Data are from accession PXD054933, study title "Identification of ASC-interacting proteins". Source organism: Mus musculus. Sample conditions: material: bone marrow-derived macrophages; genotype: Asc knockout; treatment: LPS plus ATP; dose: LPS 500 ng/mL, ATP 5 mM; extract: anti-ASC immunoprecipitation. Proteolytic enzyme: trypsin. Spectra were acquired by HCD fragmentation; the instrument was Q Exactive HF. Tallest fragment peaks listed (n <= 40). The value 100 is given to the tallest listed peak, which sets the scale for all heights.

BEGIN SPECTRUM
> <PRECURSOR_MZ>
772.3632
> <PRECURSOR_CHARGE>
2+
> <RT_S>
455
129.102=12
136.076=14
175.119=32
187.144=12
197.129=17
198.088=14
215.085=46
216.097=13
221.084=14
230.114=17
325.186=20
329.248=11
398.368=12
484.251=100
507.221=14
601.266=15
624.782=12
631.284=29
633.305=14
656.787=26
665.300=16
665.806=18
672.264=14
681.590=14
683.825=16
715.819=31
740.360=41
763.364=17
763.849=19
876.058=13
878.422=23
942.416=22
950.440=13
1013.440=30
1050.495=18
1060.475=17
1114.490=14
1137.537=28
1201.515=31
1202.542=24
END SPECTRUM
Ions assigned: y1 +R = 175.119 | y4 +PPD = 484.251 | y5 +M[Oxidation] = 631.284 | y8 +SSH = 942.416 | y9 +A = 1013.440 | y9²⁺ = 507.221 | y10 +T = 1114.490 | y11 +S = 1201.515 | y11²⁺ = 601.266 | y12²⁺ +Q = 665.300 | y13²⁺ +T = 715.819 | b10 = 1060.475 | y10-CH4SO = 1050.495 | y12-NH3²⁺ = 656.787 | b2-H2O = 197.129 | b3-H2O = 325.186 | a2 = 187.144 | p-CH4SO²⁺ = 740.360 | p-H2O²⁺ = 763.364 | p-NH3²⁺ = 763.849 | QS-H2O internal = 198.088 | QS internal = 216.097 | TQ internal = 230.114 | y12²⁺ iso1 = 665.806
Top candidate: ITQSTASSHM[Oxidation]PPDR, 0.99
Modifications: oxidation on M10 | Cleavages seen: 9 of 13 | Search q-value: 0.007 | Species: Mus musculus | Observed mass: 1542.712 Da